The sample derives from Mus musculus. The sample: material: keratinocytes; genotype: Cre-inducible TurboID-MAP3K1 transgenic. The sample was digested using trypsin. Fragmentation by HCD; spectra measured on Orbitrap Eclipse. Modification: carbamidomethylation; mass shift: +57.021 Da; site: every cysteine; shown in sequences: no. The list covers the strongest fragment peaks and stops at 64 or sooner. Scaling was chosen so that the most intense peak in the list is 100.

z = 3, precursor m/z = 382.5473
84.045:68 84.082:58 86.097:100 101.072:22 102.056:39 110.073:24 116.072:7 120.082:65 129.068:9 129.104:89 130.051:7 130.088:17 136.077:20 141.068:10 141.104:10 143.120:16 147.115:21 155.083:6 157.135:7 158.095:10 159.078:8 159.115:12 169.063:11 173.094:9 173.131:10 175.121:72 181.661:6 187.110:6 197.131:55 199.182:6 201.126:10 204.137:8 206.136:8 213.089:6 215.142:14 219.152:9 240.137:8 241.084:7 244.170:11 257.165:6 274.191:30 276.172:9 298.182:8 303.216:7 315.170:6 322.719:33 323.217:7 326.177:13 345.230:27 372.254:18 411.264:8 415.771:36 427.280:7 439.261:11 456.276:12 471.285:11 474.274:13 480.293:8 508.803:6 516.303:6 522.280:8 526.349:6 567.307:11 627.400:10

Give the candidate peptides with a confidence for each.
EGESVTVLRR
Conf.: 0.99
Alternative assignments: none close

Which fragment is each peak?
84.045  imm(E-H2O)
86.097  imm(L/I)
102.056  a1
158.095  y1-NH3
159.078  a2
169.063  b2-H2O
175.121  y1
322.719  y5++
372.254  y6++
415.771  y7++
427.280  y3-NH3
471.285  y8-H2O++
480.293  y8++
508.803  y9++
526.349  y4-NH3
627.400  y5-NH3

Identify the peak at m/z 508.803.
Identity of m/z 508.803: y9++ - the last 9 residues (GESVTVLRR), charge 2+.